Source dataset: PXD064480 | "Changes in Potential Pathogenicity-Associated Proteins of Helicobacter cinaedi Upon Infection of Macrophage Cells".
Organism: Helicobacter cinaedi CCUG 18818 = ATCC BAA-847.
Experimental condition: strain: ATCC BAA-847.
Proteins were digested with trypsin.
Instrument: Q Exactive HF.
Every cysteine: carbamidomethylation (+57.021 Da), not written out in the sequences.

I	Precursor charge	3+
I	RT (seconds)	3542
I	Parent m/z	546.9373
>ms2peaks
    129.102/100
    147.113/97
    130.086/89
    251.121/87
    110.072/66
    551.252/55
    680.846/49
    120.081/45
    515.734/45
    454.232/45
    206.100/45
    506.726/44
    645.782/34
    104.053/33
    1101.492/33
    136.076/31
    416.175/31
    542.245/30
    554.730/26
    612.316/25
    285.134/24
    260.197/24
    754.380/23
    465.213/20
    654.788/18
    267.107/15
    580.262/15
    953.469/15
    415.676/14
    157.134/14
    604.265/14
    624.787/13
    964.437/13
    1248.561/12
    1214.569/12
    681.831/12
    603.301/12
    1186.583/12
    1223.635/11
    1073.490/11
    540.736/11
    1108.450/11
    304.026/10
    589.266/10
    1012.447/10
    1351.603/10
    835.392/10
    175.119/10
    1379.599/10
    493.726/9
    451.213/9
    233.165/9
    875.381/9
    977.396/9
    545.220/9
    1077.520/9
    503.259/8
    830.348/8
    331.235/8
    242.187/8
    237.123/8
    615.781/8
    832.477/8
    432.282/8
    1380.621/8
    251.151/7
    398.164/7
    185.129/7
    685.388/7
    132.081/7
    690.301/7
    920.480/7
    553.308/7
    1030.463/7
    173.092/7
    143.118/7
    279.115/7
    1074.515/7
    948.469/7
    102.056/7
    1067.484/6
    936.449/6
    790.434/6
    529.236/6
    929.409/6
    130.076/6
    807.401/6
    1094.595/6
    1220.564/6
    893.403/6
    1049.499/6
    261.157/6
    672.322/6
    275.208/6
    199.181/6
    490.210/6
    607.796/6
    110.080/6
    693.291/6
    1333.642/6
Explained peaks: y1 +K at 147.11 | y2 +L at 260.20 | y3 +A at 331.24 | y4 +T at 432.28 | y9 at 1094.60 | y10 +E at 1223.64 | y10++ at 612.32 | y11++ +H at 680.85 | y11+++ at 454.23 | y12++ +F at 754.38 | y12+++ at 503.26 | b2 +MF at 279.12 | b3 +H at 416.18 | b4 +E at 545.22 | b7++ +YRD at 490.21 | b8 +E at 1108.45 | b8++ at 554.73 | b9++ +V at 604.27 | b10++ +T at 654.79 | b11 +A at 1379.60 | b11++ at 690.30 | y1-H2O at 129.10 | y1-NH3 at 130.09 | y2-H2O at 242.19 | b3-H2O at 398.16 | b10-H2O++ at 645.78 | a2 at 251.12 | a11 at 1351.60 | internal AL-CO at 157.13 | internal TA at 173.09 | internal AL at 185.13 | internal HE at 267.11 | internal FH at 285.13 | immonium E at 102.06 | immonium M at 104.05 | immonium H at 110.07 | immonium F at 120.08 | immonium Y at 136.08
ID: MFHEYRDEVTALK [confident]
PTMs: none | Monoisotopic mass: 1637.7872 Da | Explained intensity: 58% | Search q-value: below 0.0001 | Source protein: DUF465 domain-containing protein (HCBAA847_2110, A0AAI8QHS5) | Location: 1-13 | Taxon: Helicobacter cinaedi